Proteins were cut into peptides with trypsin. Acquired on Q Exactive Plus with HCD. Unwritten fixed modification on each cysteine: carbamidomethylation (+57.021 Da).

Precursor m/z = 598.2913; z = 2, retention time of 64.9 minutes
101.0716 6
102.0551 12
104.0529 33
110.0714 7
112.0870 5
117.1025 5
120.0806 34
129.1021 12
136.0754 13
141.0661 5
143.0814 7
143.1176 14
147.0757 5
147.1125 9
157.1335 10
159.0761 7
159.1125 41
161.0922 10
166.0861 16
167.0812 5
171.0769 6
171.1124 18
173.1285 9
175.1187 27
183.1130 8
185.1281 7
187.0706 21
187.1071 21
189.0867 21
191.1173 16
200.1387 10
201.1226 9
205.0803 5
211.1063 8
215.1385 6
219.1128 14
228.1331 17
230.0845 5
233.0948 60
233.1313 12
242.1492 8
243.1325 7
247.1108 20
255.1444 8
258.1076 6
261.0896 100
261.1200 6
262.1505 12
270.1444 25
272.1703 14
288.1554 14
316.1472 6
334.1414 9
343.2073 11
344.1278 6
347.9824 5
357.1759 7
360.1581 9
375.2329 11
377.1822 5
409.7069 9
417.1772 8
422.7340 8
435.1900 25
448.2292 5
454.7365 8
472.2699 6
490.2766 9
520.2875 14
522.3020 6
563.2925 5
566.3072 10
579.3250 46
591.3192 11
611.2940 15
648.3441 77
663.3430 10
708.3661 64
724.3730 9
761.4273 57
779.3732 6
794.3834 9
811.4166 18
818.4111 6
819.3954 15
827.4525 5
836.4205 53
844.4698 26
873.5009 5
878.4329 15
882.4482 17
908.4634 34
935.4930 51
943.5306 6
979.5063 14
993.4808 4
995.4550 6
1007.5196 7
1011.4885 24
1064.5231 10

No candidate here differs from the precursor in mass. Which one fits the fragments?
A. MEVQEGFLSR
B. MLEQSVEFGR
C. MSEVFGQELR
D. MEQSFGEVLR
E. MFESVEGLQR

Answer: A
b and y ions with a match: 10 for A, 2 for B, 2 for C, 4 for D and 2 for E.

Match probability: 99%
Annotation:
- 261.0896: b2
- 708.3661: y6
- 233.0948: a2
- 836.4205: y7
- 935.4930: y8
- 579.3250: y5
- 120.0806: Imm-F
- 104.0529: Imm-M
- 175.1187: y1
- 819.3954: y7-NH3
- 102.0551: Imm-E
- 262.1505: y2
- 375.2329: y3
- 360.1581: b3
- 334.1414: EGF internal
- 409.7069: y7-H2O++
- 357.1759: EVQ internal
- 522.3020: y4
- 818.4111: y7-H2O
- 101.0716: Imm-Q
- 112.0870: Imm-R-NH3